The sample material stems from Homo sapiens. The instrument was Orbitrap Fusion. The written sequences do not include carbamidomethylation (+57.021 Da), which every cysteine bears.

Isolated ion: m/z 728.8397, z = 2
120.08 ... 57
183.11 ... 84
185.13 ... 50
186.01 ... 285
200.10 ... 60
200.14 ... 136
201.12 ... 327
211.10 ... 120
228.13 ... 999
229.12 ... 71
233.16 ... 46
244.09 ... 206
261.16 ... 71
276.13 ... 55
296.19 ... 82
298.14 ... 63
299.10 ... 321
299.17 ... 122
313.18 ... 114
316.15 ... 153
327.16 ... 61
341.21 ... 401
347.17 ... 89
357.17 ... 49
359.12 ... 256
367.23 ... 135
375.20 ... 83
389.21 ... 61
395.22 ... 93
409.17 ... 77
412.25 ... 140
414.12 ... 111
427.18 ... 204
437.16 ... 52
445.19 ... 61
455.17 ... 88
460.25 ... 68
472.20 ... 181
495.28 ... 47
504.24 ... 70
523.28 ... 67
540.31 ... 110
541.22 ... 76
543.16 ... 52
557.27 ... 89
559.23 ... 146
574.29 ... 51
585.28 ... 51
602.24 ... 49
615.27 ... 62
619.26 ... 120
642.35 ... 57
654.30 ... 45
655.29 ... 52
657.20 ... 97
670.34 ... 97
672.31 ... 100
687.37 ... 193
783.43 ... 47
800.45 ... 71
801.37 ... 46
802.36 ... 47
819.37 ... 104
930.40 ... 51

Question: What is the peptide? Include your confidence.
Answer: LNLAQFLNEDLS[Phospho]
Chance of being right: 98%

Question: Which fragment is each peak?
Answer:
- y_1, 186.01
- y_2, 299.10
- y_3, 414.12
- y_4, 543.16
- y_5, 657.20
- b_2, 228.13
- b_3, 341.21
- b_4, 412.25
- b_5, 540.31
- b_6, 687.37
- b_7, 800.45
- y_2-H3PO4, 201.12
- y_3-H3PO4, 316.15
- y_4-H3PO4, 445.19
- y_5-H3PO4, 559.23
- y_6-H3PO4, 672.31
- y_7-H3PO4, 819.37
- b_2-NH3, 211.10
- b_4-NH3, 395.22
- b_5-NH3, 523.28
- b_6-NH3, 670.34
- b_7-NH3, 783.43
- a_2, 200.14
- internal-LA, 185.13
- internal-AQ, 200.10
- internal-DL, 229.12
- internal-FL-CO, 233.16
- internal-NE, 244.09
- internal-FL, 261.16
- internal-QF, 276.13
- internal-NLA, 299.17
- internal-LAQ, 313.18
- internal-AQF, 347.17
- internal-LNE, 357.17
- internal-NED, 359.12
- internal-FLN, 375.20
- internal-QFL, 389.21
- internal-LAQF, 460.25
- internal-LNED, 472.20
- internal-FLNE, 504.24
- imm F, 120.08

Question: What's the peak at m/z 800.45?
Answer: You are looking at b_7 at m/z 800.45, which corresponds to the first 7 residues (LNLAQFL), charge 1+.

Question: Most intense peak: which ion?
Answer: At m/z 228.13 the ion is b_2, which denotes the first 2 residues (LN), charge 1+.